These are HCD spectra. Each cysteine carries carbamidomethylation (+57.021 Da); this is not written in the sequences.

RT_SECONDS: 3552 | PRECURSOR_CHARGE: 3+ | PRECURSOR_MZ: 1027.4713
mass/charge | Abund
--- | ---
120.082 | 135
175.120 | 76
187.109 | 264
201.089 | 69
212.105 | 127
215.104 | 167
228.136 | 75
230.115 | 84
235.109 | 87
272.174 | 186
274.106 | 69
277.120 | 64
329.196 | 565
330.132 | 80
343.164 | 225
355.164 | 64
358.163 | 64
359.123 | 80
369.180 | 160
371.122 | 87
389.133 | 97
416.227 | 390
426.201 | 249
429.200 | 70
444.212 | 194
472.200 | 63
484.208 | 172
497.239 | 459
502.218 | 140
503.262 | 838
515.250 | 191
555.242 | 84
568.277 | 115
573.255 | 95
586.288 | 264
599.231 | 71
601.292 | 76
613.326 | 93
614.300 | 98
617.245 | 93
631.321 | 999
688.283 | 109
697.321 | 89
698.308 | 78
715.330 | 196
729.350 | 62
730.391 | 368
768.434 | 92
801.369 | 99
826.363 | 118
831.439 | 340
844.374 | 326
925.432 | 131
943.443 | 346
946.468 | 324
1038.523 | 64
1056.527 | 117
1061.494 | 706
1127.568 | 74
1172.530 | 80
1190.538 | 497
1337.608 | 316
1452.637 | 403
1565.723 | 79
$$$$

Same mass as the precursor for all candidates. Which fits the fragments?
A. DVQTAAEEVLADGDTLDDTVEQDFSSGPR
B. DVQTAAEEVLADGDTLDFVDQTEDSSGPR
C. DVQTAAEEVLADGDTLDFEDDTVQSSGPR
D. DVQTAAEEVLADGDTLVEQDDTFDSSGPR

Answer: C, DVQTAAEEVLADGDTLDFEDDTVQSSGPR.

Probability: 99%
Fragment ions: 120.082 is imm. F; 175.120 is y1; 187.109 is a2; 201.089 is int AE; 212.105 is int QT-H2O; 215.104 is b2; 228.136 is int VQ; 230.115 is int QT; 272.174 is y2; 274.106 is int GDT; 277.120 is int FE; 329.196 is y3; 330.132 is int AEE; 343.164 is b3; 358.163 is int EEV; 359.123 is int ADGD; 389.133 is int DGDT; 416.227 is y4; 426.201 is b4-H2O; 429.200 is int AEEV; 444.212 is b4; 497.239 is b5-H2O; 503.262 is y5; 515.250 is b5; 568.277 is b6-H2O; 586.288 is b6; 614.300 is y6-NH3; 631.321 is y6; 697.321 is b7-H2O; 698.308 is b7-NH3; 715.330 is b7; 730.391 is y7; 826.363 is b8-H2O; 831.439 is y8; 844.374 is b8; 925.432 is b9-H2O; 943.443 is b9; 946.468 is y9; 1038.523 is b10-H2O; 1056.527 is b10; 1061.494 is y10; 1127.568 is b11; 1172.530 is y11-H2O; 1190.538 is y11; 1337.608 is y12; 1452.637 is y13; 1565.723 is y14